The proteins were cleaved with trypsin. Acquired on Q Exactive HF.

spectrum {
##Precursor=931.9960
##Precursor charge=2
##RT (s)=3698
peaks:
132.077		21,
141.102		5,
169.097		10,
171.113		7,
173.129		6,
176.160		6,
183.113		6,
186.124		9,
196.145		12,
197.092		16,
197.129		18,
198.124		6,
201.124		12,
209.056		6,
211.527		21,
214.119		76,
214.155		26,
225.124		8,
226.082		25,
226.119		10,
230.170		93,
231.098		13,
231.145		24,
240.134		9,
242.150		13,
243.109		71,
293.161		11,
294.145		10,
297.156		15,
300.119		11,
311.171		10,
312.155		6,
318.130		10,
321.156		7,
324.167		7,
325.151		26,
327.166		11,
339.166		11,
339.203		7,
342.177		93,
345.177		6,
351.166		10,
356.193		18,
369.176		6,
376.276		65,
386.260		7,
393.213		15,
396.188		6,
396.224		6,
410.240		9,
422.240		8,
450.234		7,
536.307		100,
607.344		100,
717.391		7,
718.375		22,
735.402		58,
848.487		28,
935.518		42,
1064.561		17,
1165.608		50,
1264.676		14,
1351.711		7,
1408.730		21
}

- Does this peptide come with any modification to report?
  Affirmative: carbamidomethylation on C14 and a TMT 6/10/11-plex tag on K15.

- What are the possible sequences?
  VNQIGSVTESLQAC(cam)K(tmt) [0.85] / VNQIGSVTESIQAC(cam)K(tmt) [0.10]
These differ only by I and L, which have the same mass.

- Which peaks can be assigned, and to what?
  - y1, 376.276
- y2, 536.307
- y3, 607.344
- y4, 735.402
- y5, 848.487
- y6, 935.518
- y7, 1064.561
- y8, 1165.608
- y9, 1264.676
- y10, 1351.711
- y11, 1408.730
- b2, 214.119
- b3, 342.177
- y4-H2O, 717.391
- y4-NH3, 718.375
- b2-NH3, 197.092
- b3-H2O, 324.167
- b3-NH3, 325.151
- a2, 186.124
- internal IG, 171.113
- internal VT-CO, 173.129
- internal VT-H2O, 183.113
- internal VT, 201.124
- internal QI-CO, 214.155
- internal TE, 231.098
- internal QI, 242.150
- internal NQ, 243.109
- internal TES-H2O, 300.119
- internal TES, 318.130
- internal GSVT, 345.177
- internal NQI, 356.193
- whole tag, 230.170

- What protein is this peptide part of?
  Alpha-enolase (Eno1, P17182), residues 344 to 358; the same sequence is also encoded elsewhere (other genes: 1).

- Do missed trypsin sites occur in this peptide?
  Missed sites: 0.

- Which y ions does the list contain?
  y1, y2, y3, y4, y5, y6, y7, y8, y9, y10 and y11.